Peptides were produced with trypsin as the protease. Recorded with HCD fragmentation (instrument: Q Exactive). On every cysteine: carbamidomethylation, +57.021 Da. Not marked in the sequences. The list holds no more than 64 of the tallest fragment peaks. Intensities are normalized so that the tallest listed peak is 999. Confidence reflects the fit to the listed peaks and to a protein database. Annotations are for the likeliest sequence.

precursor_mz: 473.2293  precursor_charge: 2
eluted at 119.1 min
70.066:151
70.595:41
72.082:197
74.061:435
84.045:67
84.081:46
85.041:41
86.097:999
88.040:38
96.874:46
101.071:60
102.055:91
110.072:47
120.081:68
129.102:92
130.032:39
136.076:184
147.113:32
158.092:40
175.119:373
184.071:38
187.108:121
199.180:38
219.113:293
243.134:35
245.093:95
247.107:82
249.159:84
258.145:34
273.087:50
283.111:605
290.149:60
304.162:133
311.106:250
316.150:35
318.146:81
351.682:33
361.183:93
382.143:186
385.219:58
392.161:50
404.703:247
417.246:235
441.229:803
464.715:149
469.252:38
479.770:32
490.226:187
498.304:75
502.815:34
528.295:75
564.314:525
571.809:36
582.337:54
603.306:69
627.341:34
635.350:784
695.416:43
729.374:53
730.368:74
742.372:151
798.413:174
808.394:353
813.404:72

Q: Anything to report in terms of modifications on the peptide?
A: Yes, it bears oxidation on M1.

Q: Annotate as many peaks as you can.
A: 175.119 -> y_1+ +R, 304.162 -> y_2+ +E, 417.246 -> y_3+ +L, 564.314 -> y_4+ +F, 635.350 -> y_5+ +A, 798.413 -> y_6+ +Y, 311.106 -> b_2+ +M(+15.99)Y, 382.143 -> b_3+ +A, 158.092 -> y_1-NH3+, 247.107 -> b_2-CH4SO+, 318.146 -> b_3-CH4SO+, 283.111 -> a_2+, 441.229 -> precursor-CH4SO++, 464.715 -> precursor-NH3++, 219.113 -> int. AF, 243.134 -> int. LE, 84.045 -> Imm-E-H2O, 86.097 -> Imm-L/I, 102.055 -> Imm-E, 120.081 -> Imm-F, 136.076 -> Imm-Y

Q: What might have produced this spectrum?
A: M(+15.99)YAFLER
Confidence: almost certain
Likely co-fragmented peptide: RVEIEDALEADR (3+, m/z 472.58): 361.183 -> y_3+, 385.219 -> b_3+, 490.226 -> y_4+, 498.304 -> b_4+, 603.306 -> y_5+, 742.372 -> b_6+